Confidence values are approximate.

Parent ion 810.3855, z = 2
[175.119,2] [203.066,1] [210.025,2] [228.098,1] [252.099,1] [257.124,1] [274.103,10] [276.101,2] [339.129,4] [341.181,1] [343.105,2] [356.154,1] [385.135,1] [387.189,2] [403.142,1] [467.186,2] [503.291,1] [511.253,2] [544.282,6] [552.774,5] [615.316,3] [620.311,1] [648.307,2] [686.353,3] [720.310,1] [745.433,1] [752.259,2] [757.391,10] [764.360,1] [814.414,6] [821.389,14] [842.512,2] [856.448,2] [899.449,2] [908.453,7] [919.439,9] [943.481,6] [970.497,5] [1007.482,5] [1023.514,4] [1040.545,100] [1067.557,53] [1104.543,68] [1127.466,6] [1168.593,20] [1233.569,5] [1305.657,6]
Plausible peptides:
  SDALEPSVGNM(+15.99)TQVR	firm, 99%
Elemental formula: C65H110N20O26S
Calculated mass: 1618.7621 Da
Mass error: -3.5 ppm
Intensity explained: 57%
Protein: ditrans,polycis-polyprenyl diphosphate synthase [(2E,6E)-farnesyldiphosphate specific] (CHLRE_17g699650v5, A0A2K3CNU5)
Protein positions: 155-169
Measured neutral mass: 1618.756 Da
Peaks accounted for:
mz,ion
175.119,y1
203.066,b2
274.103,b3
341.181,int(PSVG)
387.189,b4
503.291,y4
552.774,y10++
757.391,y7-CH4SO
764.360,y6
821.389,y7
1007.482,y9
1040.545,y10-CH4SO
1104.543,y10
1233.569,y11

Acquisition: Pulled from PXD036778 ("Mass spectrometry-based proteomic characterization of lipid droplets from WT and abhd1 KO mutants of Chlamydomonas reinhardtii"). The sample was sourced from Chlamydomonas reinhardtii. Recorded for this sample: material: isolated lipid droplets; treatment: nitrogen starvation; genotype: abhd1-1 knockout. Protein cleavage by trypsin. Mass spectrometer used: Q Exactive HF.